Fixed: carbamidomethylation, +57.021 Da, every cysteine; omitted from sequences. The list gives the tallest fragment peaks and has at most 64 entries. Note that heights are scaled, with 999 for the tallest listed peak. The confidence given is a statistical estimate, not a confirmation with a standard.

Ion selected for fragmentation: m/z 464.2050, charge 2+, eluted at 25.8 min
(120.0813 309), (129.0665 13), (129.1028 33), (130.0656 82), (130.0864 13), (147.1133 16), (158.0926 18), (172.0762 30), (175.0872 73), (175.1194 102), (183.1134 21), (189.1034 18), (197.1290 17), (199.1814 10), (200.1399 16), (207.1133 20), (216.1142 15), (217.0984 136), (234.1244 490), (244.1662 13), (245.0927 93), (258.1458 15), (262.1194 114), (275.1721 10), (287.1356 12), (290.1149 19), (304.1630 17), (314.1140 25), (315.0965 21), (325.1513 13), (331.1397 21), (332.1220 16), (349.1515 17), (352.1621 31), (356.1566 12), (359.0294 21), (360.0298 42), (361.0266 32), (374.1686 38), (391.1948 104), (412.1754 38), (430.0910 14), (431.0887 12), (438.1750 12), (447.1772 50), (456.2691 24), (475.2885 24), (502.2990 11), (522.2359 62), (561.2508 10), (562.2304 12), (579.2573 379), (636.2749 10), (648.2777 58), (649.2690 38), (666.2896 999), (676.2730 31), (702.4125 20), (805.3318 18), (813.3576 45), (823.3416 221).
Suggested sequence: NFSGMSER [99%]
PTMs: none | Molecular formula: C37H58N12O14S | Error: +4.1 ppm | Intensity explained: 70% | Bond coverage: 7 of 7 | From protein: Plasminogen activator inhibitor 2 (SERPINB2, P05120) | Protein positions: 339-346 | Precursor neutral mass: 926.395 Da | Order taken from the database: none
Peak assignments: 120.08: immonium F, 158.09: y(1)-NH3, 175.12: y(1), 234.12: a(2), 245.09: b(2)-NH3, 262.12: b(2), 287.14: y(2)-NH3, 304.16: y(2), 331.14: b(3)-H2O, 332.12: b(3)-NH3, 349.15: b(3), 374.17: y(3)-NH3, 391.19: y(3), 522.24: y(4), 561.25: y(5)-H2O, 562.23: y(5)-NH3, 579.26: y(5), 648.28: y(6)-H2O, 649.27: y(6)-NH3, 666.29: y(6), 813.36: y(7)

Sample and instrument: The sample originates from Homo sapiens. Which fragmentation method? HCD.